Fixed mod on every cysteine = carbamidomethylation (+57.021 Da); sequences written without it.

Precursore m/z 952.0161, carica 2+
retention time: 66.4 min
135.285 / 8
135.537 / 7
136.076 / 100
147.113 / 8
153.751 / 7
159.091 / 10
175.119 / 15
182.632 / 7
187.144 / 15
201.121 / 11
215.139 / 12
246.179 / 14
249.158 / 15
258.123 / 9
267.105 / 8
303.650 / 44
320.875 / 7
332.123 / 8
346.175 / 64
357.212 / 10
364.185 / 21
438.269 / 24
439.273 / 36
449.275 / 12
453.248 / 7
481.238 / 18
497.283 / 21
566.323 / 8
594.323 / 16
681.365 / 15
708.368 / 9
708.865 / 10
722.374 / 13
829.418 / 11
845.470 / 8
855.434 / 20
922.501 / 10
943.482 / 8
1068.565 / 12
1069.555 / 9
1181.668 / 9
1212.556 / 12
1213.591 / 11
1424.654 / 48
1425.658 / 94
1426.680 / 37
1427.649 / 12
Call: TLEHLQLSHDQLLEVK
How sure: 0.99
Elemental formula: C84H139N23O27
Error: -1.8 ppm
Matched intensity: 19%
Bond coverage: 9 of 15
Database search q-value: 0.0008
Source protein: Hexokinase-2 (HK2, P52789)
Position in protein: 473-488
Taxon: Homo sapiens
Observed mass: 1902.018 Da
Order not fixed by the main ion series: T1-L2, E3-H4, H9-L12, L13-E14
Assigned peaks: y1 (147.113); y2 (246.179); y9 (1068.565); y10 (1181.668); b2 (215.139); b4 (481.238); b5 (594.323); b6 (722.374); b8 (922.501); b12(2+) (708.368); b14(2+) (829.418); y3-H2O (357.212); b8-NH3(2+) (453.248); a2 (187.144); b12(2+)+i (708.865)
Probably co-isolated: ISYIPDEEVSSPSPPQR [z=2] - y1 (175.119); b2 (201.121); b3 (364.185); y4 (497.283); y6 (681.365); y8 (855.434); y13 (1424.654)

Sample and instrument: Species listed for the study: Caenorhabditis elegans and Homo sapiens. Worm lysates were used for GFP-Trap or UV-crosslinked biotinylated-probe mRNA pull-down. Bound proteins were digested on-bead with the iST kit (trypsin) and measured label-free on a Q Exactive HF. Digested with trypsin. Instrument = Q Exactive HF; fragmentation = HCD.